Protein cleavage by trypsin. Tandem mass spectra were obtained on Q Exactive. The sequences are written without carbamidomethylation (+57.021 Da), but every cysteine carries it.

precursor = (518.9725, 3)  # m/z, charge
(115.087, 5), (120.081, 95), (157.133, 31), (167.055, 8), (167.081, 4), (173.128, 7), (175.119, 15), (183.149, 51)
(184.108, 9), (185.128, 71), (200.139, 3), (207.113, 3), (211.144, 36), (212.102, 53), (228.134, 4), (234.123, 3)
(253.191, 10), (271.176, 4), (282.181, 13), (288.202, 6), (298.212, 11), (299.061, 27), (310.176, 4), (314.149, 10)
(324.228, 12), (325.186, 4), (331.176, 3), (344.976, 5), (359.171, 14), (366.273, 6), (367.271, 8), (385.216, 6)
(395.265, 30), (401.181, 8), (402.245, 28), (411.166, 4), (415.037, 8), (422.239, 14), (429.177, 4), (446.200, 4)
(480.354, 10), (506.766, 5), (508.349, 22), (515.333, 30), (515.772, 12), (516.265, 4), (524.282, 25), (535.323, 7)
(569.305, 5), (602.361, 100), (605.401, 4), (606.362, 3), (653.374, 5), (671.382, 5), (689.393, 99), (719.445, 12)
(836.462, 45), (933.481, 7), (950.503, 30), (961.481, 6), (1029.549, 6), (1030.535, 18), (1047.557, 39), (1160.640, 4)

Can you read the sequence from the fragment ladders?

The precursor, m/z 518.9725 with charge state 3+, has neutral mass 1553.896 Da.

y ions: C-terminus first, starting mass water plus a proton (19.018):
y1 175.119: +156.101 = R
y2 288.202: +113.083 = L/I
y3 402.245: +114.043 = N
y4 515.333: +113.088 = L/I
y5 602.361: +87.028 = S
y6 689.393: +87.032 = S
y7 836.462: +147.069 = F
y8 950.503: +114.041 = N
y9 1047.557: +97.054 = P
y10 1160.640: +113.083 = L/I
Intact peptide (MH+) less the final y ion: 394.26 = an unread stretch

Series: b; read from: N-terminus; start: a proton (1.007):
b2 185.128: +184.121 = a mass that would fit A + L/I
b3 298.212: +113.084 = L/I
b4 395.265: +97.053 = P
b5 508.349: +113.084 = L/I
b6 605.401: +97.052 = P
b7 719.445: +114.044 = N

These steps get as far as {184.121}LPLPNFSSLNLR, leaving the gaps open. Each L may be isoleucine.

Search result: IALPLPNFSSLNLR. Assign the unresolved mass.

Gap 184.121 -> IA (184.121)
Total: 1553.893 Da calculated, 1553.896 Da from the precursor.

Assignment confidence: 0.99
Annotation: 120.081 [immonium F], 157.133 [a2], 175.119 [y1], 183.149 [internal LP-CO], 184.108 [internal PN-CO], 185.128 [b2], 200.139 [internal LN-CO], 211.144 [internal LP], 212.102 [internal PN], 228.134 [internal LN], 271.176 [y2-NH3], 282.181 [internal ALP], 288.202 [y2], 298.212 [b3], 324.228 [internal LPL], 325.186 [internal LPN], 359.171 [internal PNF], 367.271 [a4], 385.216 [y3-NH3], 395.265 [b4], 402.245 [y3], 422.239 [internal PLPN], 446.200 [internal PNFS], 480.354 [a5], 508.349 [b5], 515.333 [y4], 515.772 [y9-NH3^2+], 524.282 [y9^2+], 569.305 [internal PLPNF], 602.361 [y5], 605.401 [b6], 671.382 [y6-H2O], 689.393 [y6], 719.445 [b7], 836.462 [y7], 933.481 [y8-NH3], 950.503 [y8], 1029.549 [y9-H2O], 1030.535 [y9-NH3], 1047.557 [y9], 1160.640 [y10]